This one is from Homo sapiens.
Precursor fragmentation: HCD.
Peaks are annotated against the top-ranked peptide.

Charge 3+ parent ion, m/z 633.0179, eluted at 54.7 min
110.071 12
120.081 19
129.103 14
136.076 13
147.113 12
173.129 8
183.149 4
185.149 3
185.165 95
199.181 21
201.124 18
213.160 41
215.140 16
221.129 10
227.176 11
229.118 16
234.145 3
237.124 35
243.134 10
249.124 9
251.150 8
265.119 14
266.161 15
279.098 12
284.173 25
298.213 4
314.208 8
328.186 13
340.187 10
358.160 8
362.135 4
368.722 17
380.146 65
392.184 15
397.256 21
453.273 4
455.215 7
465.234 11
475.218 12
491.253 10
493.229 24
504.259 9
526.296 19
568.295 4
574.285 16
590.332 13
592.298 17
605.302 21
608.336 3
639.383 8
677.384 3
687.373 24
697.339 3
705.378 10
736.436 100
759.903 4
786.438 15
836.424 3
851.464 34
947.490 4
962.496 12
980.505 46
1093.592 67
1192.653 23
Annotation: y(1) +K = 147.113 | y(2) +H = 284.173 | y(3) +L = 397.256 | y(4) +E = 526.296 | y(5) +L = 639.383 | y(6) +P = 736.436 | y(6)(2+) = 368.722 | y(7) +D = 851.464 | y(8) +E = 980.505 | y(9) +L = 1093.592 | y(10) +V = 1192.653 | b(2) +VL = 213.160 | b(3) +T = 314.208 | b(5) +YD = 592.298 | b(6) +L = 705.378 | y(1)-H2O = 129.103 | y(2)-H2O = 266.161 | y(8)-H2O = 962.496 | b(5)-H2O = 574.285 | b(6)-H2O = 687.373 | b(7)-H2O = 786.438 | a(2) = 185.165 | a(6) = 677.384 | int. DL-CO = 201.124 | int. LT = 215.140 | int. DL = 229.118 | int. TY-CO = 237.124 | int. LE = 243.134 | int. LH = 251.150 | int. TY = 265.119 | int. YD = 279.098 | int. DLV = 328.186 | int. PLE = 340.187 | int. LED = 358.160 | int. TYD-H2O = 362.135 | int. TYD = 380.146 | int. YDL = 392.184 | int. PLEL = 453.273 | int. LEDP = 455.215 | int. YDLV = 491.253 | int. LTYD = 493.229 | int. PLELH = 590.332 | H immonium = 110.071 | Y immonium = 136.076
ID: VLTYDLVLEDPLELHK
Posterior probability: 99%
Alternative assignments: -
PTMs: none
Chemical formula: C88H141N19O27
Monoisotopic mass: 1896.0244 Da
Error: +3.9 ppm
Share of listed intensity explained: 85%
Bond coverage: 13 of 15
Protein's organism: Homo sapiens
Measured neutral mass: 1896.032 Da